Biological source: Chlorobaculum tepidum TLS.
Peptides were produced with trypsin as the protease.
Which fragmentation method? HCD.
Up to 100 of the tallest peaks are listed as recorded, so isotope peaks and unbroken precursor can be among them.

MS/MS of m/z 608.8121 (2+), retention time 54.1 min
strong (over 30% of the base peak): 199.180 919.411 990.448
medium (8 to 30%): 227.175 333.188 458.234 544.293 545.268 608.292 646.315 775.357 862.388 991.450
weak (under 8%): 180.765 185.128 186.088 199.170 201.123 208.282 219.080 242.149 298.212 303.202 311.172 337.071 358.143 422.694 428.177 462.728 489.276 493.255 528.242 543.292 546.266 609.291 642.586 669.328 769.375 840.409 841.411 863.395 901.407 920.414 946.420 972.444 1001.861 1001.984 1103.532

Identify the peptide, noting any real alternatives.
ILAGSETPDTGR [99%]

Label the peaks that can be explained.
333.188	y3
545.268	y5
646.315	y6
775.357	y7
862.388	y8
919.411	y9
990.448	y10
1103.532	y11
227.175	b2
298.212	b3
528.242	y5-NH3
422.694	y8-H2O++
901.407	y9-H2O
972.444	y10-H2O
199.180	a2
185.128	LA internal
242.149	LAG internal
546.266	y5 isotope
863.395	y8 isotope
920.414	y9 isotope
991.450	y10 isotope

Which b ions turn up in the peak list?
b2 and b3.